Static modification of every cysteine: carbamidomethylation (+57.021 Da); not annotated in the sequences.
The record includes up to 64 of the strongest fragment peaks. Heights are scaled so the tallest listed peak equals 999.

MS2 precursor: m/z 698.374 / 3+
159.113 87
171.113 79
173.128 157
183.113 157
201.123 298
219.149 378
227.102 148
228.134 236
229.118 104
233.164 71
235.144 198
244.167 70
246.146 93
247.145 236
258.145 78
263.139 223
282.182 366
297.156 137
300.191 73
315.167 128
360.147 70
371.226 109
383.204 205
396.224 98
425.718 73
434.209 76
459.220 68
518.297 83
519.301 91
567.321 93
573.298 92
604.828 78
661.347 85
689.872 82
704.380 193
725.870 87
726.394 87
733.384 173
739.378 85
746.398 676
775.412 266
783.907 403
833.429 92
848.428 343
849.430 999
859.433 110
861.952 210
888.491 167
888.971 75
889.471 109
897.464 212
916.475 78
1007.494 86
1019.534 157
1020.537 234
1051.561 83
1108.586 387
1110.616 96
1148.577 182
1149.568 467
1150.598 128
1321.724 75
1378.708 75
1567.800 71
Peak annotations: 246.146 -> y2+; 383.204 -> y3+; 567.321 -> y5+; 704.380 -> y6+; 775.412 -> y7+; 888.491 -> y8+; 1051.561 -> y9+; 1108.586 -> y10+; 1321.724 -> y12+; 661.347 -> y12++; 1378.708 -> y13+; 689.872 -> y13++; 733.384 -> y14++; 783.907 -> y15++; 833.429 -> y16++; 861.952 -> y17++; 897.464 -> y18++; 201.123 -> b2+; 300.191 -> b3+; 371.226 -> b4+; 228.134 -> y2-H2O+; 229.118 -> y2-NH3+; 888.971 -> y18-NH3++; 183.113 -> b2-H2O+; 282.182 -> b3-H2O+; 173.128 -> a2+; 258.145 -> internal SVA; 315.167 -> internal SVAG; 889.471 -> y18-NH3++ iso1
Top hit: ISVAGVTSGNVGYLAHAIHQV
ID confidence: very strong
Mods: none
Chemical formula: C93H149N27O28
Calculated monoisotopic mass: 2092.1065 Da
Bonds covered: 16 of 20
Measured neutral mass: 2092.100 Da
Specificity: one end was not made by the enzyme
Order taken from the database: I1-S2, N10-V11, A17-I18, Q20-V21

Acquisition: Organism(s): Cricetulus griseus. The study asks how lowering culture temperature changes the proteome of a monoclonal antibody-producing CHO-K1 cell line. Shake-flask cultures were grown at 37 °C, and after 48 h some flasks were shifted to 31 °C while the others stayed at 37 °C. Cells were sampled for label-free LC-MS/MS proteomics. The sample: strain: CHO-K1 (monoclonal antibody producing); material: cells; medium: SFM-II; treatment: temperature shift to 31 °C. The enzyme used for digestion was trypsin. For these measurements the instrument was Orbitrap Eclipse and fragmentation was done by HCD.